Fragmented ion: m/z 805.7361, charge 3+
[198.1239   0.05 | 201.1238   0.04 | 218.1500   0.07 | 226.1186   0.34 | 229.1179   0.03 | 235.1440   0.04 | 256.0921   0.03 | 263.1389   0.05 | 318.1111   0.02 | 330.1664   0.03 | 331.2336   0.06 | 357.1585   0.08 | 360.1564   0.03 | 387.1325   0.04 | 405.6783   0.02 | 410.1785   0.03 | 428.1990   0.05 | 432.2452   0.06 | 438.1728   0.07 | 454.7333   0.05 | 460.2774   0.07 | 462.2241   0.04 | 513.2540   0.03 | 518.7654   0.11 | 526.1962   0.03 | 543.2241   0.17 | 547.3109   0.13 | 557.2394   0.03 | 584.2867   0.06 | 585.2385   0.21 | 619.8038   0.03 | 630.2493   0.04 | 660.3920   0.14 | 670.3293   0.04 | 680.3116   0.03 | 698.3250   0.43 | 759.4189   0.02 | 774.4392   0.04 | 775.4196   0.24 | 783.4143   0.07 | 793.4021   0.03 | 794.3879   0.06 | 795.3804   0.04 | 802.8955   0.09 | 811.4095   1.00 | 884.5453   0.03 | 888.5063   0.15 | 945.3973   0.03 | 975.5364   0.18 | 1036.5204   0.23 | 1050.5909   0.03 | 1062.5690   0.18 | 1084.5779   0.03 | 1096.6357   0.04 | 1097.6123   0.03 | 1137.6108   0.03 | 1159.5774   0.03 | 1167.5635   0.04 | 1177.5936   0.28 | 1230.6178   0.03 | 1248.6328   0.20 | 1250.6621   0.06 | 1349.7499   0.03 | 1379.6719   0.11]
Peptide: N[Deamidated]GQHFIIPQMADSSLDLSELAK (prob. 0.95)
Mods: deamidation on N1
Backbone bonds with an ion: 17 of 21
Source protein: ARF GTPase-activating protein GIT2 (GIT2, Q14161)
Residues: 243-264
Observed mass: 2414.186 Da
Ion assignments:
[198.1239   0.05 internal PQ-CO | 201.1238   0.04 y2-NH3 | 218.1500   0.07 y2 | 226.1186   0.34 internal PQ | 229.1179   0.03 internal LD | 235.1440   0.04 ? | 256.0921   0.03 ? | 263.1389   0.05 ? | 318.1111   0.02 internal MAD | 330.1664   0.03 internal LSE | 331.2336   0.06 y3 | 357.1585   0.08 internal PQM | 360.1564   0.03 ? | 387.1325   0.04 ? | 405.6783   0.02 ? | 410.1785   0.03 a4 | 428.1990   0.05 internal PQMA | 432.2452   0.06 ? | 438.1728   0.07 b4 | 454.7333   0.05 b8 2+ | 460.2774   0.07 y4 | 462.2241   0.04 ? | 513.2540   0.03 ? | 518.7654   0.11 b9 2+ | 526.1962   0.03 ? | 543.2241   0.17 internal PQMAD | 547.3109   0.13 y5 | 557.2394   0.03 ? | 584.2867   0.06 b10 2+ | 585.2385   0.21 b5 | 619.8038   0.03 b11 2+ | 630.2493   0.04 ? | 660.3920   0.14 y6 | 670.3293   0.04 a6 | 680.3116   0.03 b6-H2O | 698.3250   0.43 b6 | 759.4189   0.02 ? | 774.4392   0.04 ? | 775.4196   0.24 y7 | 783.4143   0.07 a7 | 793.4021   0.03 b7-H2O | 794.3879   0.06 b7-NH3 | 795.3804   0.04 ? | 802.8955   0.09 y15 2+ | 811.4095   1.00 b7 | 884.5453   0.03 ? | 888.5063   0.15 y8 | 945.3973   0.03 ? | 975.5364   0.18 y9 | 1036.5204   0.23 b9 | 1050.5909   0.03 ? | 1062.5690   0.18 y10 | 1084.5779   0.03 ? | 1096.6357   0.04 ? | 1097.6123   0.03 ? | 1137.6108   0.03 ? | 1159.5774   0.03 y11-H2O | 1167.5635   0.04 b10 | 1177.5936   0.28 y11 | 1230.6178   0.03 y12-H2O | 1248.6328   0.20 y12 | 1250.6621   0.06 ? | 1349.7499   0.03 ? | 1379.6719   0.11 y13]

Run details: Sample: Homo sapiens. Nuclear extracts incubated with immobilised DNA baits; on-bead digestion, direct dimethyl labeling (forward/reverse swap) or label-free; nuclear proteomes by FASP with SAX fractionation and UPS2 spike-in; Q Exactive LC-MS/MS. The sample: material: peripheral blood mononuclear cell nuclear extract; treatment: none (nuclear proteome); extract: nuclear extract, FASP digest; method: label-free, SAX fractionation; fraction: SAX pH 3. Protease for the digest: trypsin. Fragmentation method: HCD.